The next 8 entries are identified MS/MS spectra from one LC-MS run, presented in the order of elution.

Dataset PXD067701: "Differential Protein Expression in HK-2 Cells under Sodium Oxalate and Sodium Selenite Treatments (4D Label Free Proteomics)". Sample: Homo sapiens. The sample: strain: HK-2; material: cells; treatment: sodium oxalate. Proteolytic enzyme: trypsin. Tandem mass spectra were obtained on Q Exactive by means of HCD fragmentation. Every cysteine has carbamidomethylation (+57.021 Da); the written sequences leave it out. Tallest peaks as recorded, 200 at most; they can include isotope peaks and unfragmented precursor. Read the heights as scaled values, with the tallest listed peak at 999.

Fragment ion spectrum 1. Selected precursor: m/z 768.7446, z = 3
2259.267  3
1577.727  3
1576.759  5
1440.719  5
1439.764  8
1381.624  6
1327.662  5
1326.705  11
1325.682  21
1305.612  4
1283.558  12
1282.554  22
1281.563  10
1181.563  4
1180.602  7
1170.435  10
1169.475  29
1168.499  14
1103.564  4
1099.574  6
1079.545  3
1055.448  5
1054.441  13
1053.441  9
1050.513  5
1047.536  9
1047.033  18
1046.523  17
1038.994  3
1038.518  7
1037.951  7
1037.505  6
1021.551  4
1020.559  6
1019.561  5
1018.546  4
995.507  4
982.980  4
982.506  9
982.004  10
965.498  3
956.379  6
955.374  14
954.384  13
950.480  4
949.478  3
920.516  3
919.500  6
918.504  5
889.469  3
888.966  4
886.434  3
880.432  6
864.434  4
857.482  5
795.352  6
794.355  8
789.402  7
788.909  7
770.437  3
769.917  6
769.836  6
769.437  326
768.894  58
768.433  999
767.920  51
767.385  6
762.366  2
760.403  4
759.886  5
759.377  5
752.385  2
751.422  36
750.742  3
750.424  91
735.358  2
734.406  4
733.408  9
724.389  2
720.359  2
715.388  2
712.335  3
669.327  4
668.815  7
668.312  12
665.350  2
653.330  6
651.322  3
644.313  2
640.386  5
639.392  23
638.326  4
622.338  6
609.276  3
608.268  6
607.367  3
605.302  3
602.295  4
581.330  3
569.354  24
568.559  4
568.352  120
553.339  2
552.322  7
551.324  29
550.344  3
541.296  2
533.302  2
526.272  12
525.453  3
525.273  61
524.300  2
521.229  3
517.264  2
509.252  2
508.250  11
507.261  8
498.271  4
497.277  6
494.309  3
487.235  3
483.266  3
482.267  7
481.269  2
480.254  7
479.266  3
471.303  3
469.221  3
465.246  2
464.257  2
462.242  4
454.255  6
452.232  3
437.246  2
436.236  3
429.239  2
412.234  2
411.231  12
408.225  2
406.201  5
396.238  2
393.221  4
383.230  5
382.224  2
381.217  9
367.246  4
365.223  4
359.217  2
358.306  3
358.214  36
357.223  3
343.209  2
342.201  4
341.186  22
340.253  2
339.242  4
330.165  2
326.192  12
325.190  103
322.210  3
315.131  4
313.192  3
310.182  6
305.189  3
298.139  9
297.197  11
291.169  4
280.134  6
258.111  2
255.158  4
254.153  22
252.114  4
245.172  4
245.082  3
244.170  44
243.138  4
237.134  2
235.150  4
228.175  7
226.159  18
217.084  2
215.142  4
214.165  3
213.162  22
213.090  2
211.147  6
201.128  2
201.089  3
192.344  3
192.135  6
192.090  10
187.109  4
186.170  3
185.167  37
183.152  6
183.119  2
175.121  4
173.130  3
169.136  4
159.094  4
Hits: {"VLESVTVHNPENQSYLIAYK": "90%"}
Mods: none; Formula: C104H162N26O33; Theoretical neutral mass: 2303.1798 Da
Fragment ions:
a2: 185.17
a2 isotope: 186.17
b2: 213.16
b2 isotope: 214.17
y2: 310.18
b3: 342.20
y3: 381.22
y3 isotope: 382.22
b4-H2O: 411.23
b4-H2O isotope: 412.23
b4: 429.24
b9-H2O^2+: 481.27
y4: 494.31
y9-H2O^2+: 541.30
b12-H2O^2+: 651.32
y12^2+: 720.36
b14-NH3^2+: 759.38
y13^2+: 788.91
y7: 857.48
y15-NH3^2+: 880.43
y15^2+: 888.97
y15^2+ isotope: 889.47
y17^2+: 982.00
y17^2+ isotope: 982.51
y18-H2O^2+: 1037.51
y18^2+: 1046.52
y18^2+ isotope: 1047.03
y18^2+ 2nd isotope: 1047.54
b19^2+: 1079.55
y9: 1099.57
y11: 1325.68
y13: 1576.76

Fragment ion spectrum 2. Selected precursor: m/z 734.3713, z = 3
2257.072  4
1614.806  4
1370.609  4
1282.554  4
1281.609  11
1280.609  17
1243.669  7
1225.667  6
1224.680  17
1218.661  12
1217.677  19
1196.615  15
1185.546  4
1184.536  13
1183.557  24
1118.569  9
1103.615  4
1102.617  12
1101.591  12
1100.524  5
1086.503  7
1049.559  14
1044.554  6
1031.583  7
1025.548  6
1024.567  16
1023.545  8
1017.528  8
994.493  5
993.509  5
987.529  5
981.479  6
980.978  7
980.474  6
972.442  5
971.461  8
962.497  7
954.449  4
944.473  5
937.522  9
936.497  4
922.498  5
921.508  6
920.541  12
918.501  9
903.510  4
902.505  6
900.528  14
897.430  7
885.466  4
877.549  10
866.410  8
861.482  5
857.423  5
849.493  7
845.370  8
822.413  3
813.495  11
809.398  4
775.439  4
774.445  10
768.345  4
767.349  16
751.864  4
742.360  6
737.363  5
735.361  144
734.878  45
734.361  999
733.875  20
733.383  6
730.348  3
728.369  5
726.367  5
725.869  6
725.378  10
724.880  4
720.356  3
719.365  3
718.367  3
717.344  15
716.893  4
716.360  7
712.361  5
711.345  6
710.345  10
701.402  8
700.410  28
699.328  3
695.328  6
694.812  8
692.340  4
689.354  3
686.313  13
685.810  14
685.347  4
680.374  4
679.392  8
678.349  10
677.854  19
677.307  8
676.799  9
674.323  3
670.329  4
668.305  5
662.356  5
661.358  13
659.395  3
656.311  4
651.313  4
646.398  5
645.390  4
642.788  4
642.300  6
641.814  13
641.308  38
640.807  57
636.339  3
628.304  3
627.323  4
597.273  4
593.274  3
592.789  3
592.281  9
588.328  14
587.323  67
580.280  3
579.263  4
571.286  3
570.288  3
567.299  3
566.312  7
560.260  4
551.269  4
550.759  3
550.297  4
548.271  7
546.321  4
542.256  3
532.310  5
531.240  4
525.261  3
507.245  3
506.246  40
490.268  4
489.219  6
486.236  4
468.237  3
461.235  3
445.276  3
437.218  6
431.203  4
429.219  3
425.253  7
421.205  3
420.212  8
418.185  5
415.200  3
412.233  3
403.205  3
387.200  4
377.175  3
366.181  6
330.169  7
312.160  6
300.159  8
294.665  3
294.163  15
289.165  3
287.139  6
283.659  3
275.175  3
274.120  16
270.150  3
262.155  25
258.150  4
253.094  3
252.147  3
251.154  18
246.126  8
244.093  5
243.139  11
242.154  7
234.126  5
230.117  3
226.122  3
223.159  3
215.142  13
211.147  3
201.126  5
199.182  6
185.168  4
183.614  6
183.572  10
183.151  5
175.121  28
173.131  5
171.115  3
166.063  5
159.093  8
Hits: {"LQSGTHCLWTDQLLQGSEK": "90%"}
Mods: only the fixed ones; Formula: C94H149N27O32S; Theoretical neutral mass: 2200.0583 Da
Fragment ions:
Imm-W: 159.09
b2: 242.15
y2-H2O: 258.15
b3-NH3: 312.16
y4: 420.21
y5-NH3: 531.24
b9^2+: 542.26
y5: 548.27
y10-NH3^2+: 551.27
y6: 661.36
y6 isotope: 662.36
p-H2O^3+: 728.37
p^3+: 734.36
y7: 774.45
y8-NH3: 885.47
b8: 897.43
y8: 902.51
y8 isotope: 903.51
b17-H2O^2+: 954.45
y17-H2O^2+: 971.46
y17^2+: 980.47
y17^2+ isotope: 980.98
y17^2+ 2nd isotope: 981.48
y9: 1017.53
y10: 1118.57
b11-NH3: 1282.55

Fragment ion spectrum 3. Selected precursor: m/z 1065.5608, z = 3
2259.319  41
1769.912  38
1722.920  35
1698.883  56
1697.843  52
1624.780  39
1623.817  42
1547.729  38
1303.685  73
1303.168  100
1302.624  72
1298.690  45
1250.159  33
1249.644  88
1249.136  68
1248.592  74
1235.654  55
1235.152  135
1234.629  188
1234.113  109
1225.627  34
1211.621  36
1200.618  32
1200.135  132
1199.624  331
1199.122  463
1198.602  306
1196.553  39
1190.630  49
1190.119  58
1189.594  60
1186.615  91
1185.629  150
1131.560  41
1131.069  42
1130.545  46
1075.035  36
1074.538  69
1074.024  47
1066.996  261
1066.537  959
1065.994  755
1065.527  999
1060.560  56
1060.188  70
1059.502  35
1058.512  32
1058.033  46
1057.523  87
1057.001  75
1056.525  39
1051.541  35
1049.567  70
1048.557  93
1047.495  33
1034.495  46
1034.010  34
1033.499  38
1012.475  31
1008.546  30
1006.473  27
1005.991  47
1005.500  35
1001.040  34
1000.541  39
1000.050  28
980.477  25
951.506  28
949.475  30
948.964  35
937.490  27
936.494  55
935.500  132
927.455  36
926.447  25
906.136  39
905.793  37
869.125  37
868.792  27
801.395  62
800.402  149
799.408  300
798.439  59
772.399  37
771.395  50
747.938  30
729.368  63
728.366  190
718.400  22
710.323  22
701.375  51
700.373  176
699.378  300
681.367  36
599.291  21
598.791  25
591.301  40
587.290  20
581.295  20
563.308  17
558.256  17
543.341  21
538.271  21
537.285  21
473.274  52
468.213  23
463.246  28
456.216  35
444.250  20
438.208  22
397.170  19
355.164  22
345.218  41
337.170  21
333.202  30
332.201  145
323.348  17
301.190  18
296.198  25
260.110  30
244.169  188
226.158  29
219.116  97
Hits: {"AFLMQHAPANDYLVTSHIHLHVPEGATPK": "99%"}
Mods: none; Formula: C145H220N40O40S; Theoretical neutral mass: 3193.6131 Da
Fragment ions:
b2: 219.12
y2-H2O: 226.16
y2: 244.17
internal MQ: 260.11
b3: 332.20
b3 isotope: 333.20
y3: 345.22
internal PEGA: 355.16
internal MQH: 397.17
internal PEGAT: 456.22
b4: 463.25
y5: 473.27
a5: 563.31
b5: 591.30
b11^2+: 598.79
b11^2+ isotope: 599.29
y7-H2O: 681.37
y7: 699.38
y13^2+: 718.40
b6: 728.37
b6 isotope: 729.37
y8: 798.44
b7: 799.41
y9: 935.50
b17^2+: 948.96
b17^2+ isotope: 949.48
y18^2+: 1000.05
b18^2+: 1005.50
y19-H2O^2+: 1048.56
b19^2+: 1074.02
y11: 1185.63
y22-H2O^2+: 1189.59
y22-NH3^2+: 1190.12
y22-NH3^2+ isotope: 1190.63
b11: 1196.55
y22^2+: 1198.60
b21^2+: 1199.12
b21^2+ isotope: 1199.62
b21^2+ 2nd isotope: 1200.14
y23-NH3^2+: 1225.63
y16: 1722.92

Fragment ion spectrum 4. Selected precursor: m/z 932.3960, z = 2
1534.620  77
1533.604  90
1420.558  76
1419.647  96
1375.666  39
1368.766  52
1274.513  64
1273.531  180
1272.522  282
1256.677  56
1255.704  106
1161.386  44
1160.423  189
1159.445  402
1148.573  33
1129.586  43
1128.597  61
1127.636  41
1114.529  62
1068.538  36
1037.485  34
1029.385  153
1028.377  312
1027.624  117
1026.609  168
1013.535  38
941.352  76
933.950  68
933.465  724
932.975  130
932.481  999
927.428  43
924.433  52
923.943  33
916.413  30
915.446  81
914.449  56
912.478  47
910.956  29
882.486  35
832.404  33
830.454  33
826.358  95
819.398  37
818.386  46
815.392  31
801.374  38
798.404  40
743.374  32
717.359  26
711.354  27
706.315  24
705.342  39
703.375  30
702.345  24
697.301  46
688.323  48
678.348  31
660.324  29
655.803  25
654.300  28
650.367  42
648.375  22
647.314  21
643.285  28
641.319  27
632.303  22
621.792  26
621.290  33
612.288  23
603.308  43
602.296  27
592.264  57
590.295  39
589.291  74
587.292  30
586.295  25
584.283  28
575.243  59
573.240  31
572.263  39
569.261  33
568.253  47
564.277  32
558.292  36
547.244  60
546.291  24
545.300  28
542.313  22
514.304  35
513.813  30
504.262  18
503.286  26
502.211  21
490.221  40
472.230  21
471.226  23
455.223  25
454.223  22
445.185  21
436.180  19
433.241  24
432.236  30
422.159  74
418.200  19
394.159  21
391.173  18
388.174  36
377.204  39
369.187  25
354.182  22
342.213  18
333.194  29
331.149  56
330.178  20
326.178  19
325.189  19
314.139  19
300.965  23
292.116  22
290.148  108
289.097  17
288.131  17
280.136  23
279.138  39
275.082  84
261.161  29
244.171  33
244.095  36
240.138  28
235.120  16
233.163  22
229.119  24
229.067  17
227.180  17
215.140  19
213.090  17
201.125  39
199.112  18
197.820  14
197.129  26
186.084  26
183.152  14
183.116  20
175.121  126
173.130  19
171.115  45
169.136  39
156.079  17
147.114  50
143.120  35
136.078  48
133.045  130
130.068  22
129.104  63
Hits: {"GLCNFLMSDEEYDDR": "99%"}
Mods: only the fixed ones; Formula: C77H114N20O30S2; Theoretical neutral mass: 1862.7451 Da
Fragment ions:
Imm-C(cam): 133.05
Imm-Y: 136.08
a2: 143.12
b2: 171.12
y1: 175.12
y2: 290.15
b3: 331.15
internal EEY: 422.16
b4: 445.19
b5-NH3: 575.24
b5: 592.26
b6-NH3: 688.32
b6: 705.34
b7-H2O: 818.39
y7: 941.35
y8: 1028.38
y8 isotope: 1029.39
y9: 1159.45
y10: 1272.52
y10 isotope: 1273.53
y12: 1533.60
y12 isotope: 1534.62

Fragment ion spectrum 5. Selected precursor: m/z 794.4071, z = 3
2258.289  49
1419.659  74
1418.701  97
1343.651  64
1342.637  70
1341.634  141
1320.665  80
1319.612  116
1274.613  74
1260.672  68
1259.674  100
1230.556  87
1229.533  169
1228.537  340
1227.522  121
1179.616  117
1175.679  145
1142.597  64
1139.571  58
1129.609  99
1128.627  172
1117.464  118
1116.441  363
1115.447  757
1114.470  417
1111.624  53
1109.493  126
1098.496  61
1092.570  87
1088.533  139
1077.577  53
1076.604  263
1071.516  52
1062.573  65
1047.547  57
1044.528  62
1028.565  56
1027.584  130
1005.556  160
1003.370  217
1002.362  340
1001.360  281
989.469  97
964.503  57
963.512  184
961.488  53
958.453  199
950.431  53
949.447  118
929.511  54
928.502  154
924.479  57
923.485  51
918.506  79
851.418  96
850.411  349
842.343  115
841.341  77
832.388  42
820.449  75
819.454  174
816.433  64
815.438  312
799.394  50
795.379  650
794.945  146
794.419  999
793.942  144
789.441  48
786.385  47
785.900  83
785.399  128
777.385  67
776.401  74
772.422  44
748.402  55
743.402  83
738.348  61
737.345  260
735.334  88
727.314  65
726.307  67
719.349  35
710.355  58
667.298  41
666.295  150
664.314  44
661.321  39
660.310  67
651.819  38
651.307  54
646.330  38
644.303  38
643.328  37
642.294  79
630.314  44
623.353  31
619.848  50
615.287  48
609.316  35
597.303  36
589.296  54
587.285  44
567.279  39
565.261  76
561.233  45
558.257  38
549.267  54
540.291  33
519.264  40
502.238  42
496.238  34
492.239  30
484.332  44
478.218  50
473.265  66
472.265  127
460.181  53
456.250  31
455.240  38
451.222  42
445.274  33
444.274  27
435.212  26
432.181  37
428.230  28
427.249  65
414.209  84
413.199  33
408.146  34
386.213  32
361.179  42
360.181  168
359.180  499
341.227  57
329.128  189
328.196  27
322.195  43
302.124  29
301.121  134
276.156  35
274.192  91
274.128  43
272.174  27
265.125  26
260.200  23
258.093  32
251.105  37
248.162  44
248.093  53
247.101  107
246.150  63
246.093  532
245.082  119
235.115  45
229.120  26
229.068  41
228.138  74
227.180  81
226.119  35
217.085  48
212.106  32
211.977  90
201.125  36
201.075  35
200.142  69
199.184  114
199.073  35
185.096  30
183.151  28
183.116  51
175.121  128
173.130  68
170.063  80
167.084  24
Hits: {"KIDLCLSSEGSEVILATSSDEK": "90%"}
Mods: only the fixed ones; Formula: C99H169N25O40S; Theoretical neutral mass: 2380.1679 Da
Fragment ions:
y5-H2O^2+: 274.13
y2: 276.16
y4: 478.22
b11-NH3^2+: 587.29
b12-H2O^2+: 651.31
b12^2+: 660.31
y6: 666.30
y6 isotope: 667.30
y7: 737.35
y7 isotope: 738.35
b6: 743.40
y8: 850.41
y8 isotope: 851.42
y9: 963.51
b20-H2O^2+: 1044.53
y10: 1062.57
b12: 1319.61
b13: 1418.70

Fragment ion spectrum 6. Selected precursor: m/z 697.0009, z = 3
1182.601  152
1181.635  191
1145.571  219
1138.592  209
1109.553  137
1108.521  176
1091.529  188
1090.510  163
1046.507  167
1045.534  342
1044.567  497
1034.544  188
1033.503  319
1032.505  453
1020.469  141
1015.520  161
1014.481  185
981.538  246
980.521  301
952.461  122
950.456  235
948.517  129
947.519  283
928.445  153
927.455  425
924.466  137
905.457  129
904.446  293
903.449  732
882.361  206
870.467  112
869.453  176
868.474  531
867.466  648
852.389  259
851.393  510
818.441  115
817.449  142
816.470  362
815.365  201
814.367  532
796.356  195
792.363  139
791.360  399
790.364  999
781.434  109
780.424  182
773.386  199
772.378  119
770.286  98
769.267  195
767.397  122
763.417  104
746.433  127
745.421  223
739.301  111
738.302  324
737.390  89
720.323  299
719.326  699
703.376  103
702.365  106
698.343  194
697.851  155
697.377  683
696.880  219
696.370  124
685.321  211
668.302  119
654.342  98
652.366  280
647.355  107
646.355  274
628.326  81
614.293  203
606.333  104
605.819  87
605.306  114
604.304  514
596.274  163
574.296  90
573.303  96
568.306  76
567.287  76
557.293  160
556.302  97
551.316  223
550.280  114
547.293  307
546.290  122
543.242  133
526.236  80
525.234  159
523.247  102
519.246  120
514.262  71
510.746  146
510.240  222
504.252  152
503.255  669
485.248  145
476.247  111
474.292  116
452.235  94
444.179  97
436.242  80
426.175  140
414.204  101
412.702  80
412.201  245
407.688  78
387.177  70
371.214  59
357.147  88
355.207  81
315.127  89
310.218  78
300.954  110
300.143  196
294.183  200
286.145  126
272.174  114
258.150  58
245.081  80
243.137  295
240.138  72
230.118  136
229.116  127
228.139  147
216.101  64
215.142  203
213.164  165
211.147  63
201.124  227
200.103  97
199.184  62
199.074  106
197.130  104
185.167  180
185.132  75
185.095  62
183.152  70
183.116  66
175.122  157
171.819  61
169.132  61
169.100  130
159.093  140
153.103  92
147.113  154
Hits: {"CYCADVIYPMAVVATAER": "90%"}
Mods: only the fixed ones; Formula: C90H141N23O28S3; Theoretical neutral mass: 2087.9479 Da
Fragment ions:
y1: 175.12
y4-NH3^2+: 230.12
y4: 476.25
y10-NH3^2+: 514.26
y5: 547.29
y11^2+: 604.30
y6: 646.36
y6 isotope: 647.36
y7: 745.42
b6: 769.27
y8: 816.47
b7: 882.36
y9: 947.52
y9 isotope: 948.52
y10: 1044.57

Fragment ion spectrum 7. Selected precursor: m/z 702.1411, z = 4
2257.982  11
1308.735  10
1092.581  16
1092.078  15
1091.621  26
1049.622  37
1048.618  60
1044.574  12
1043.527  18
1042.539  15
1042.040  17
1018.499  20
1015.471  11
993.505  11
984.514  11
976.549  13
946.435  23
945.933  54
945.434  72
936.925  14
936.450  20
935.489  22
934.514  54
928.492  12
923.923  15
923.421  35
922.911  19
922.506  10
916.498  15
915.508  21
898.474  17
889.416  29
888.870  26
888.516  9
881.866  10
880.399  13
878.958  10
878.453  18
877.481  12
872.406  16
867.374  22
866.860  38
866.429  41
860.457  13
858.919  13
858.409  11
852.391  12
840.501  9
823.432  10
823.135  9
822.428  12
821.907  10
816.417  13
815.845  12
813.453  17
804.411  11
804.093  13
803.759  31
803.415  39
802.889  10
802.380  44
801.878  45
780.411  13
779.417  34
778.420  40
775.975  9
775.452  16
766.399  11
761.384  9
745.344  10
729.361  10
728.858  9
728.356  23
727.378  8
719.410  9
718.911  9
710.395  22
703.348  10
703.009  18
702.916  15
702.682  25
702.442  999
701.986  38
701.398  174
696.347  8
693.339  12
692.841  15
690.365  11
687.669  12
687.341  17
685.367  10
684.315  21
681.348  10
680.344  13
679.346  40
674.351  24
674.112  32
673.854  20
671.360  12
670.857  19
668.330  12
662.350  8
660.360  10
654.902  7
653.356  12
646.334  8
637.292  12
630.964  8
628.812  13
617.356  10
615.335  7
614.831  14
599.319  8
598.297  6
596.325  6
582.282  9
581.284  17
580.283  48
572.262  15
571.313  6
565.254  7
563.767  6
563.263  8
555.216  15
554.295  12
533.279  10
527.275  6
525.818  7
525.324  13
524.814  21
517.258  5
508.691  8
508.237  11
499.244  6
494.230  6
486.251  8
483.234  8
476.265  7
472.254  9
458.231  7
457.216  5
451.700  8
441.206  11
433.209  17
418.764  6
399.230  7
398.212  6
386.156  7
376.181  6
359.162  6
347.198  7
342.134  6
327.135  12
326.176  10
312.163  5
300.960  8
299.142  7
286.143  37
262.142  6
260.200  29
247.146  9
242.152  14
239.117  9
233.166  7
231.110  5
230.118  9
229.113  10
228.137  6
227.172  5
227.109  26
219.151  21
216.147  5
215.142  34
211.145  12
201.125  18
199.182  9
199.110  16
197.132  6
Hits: {"LPEDSTKEDIQIQFLPDHINIVLK": "90%"}
Mods: none; Formula: C127H205N31O40; Theoretical neutral mass: 2804.4960 Da
Fragment ions:
b2: 211.15
y2: 260.20
b9^2+: 508.24
y9^2+: 524.81
b11^2+: 628.81
y11^2+: 654.90
y12-NH3^2+: 710.40
y12^2+: 718.91
y12^2+ isotope: 719.41
y13^2+: 775.45
b21^3+: 816.42
b9: 1015.47
y9: 1048.62
y9 isotope: 1049.62

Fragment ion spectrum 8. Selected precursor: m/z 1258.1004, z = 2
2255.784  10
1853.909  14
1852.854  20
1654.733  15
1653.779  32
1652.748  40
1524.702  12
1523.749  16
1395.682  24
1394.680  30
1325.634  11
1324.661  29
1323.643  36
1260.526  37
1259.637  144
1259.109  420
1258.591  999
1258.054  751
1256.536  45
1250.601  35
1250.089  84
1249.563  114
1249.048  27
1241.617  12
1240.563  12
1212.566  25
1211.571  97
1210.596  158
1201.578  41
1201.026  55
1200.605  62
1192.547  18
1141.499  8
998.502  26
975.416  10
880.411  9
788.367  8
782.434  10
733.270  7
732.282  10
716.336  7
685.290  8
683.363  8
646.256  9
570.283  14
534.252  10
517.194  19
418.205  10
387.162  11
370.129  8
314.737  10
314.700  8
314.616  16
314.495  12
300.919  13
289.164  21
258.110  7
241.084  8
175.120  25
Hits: {"QEEFESIEEALPDTDVLYMTR": "90%"}
Mods: none; Formula: C109H167N25O41S; Theoretical neutral mass: 2514.1472 Da
Fragment ions:
y1: 175.12
b2-NH3: 241.08
b2: 258.11
b3-NH3: 370.13
b4-NH3: 517.19
y4: 570.28
y5: 683.36
b6-H2O: 732.28
b6-NH3: 733.27
y6: 782.43
y7-NH3: 880.41
b8-NH3: 975.42
y8: 998.50
y10-H2O: 1192.55
y10: 1210.60
p-NH3^2+: 1249.56
y11: 1323.64
y12: 1394.68
y12 isotope: 1395.68
y13: 1523.75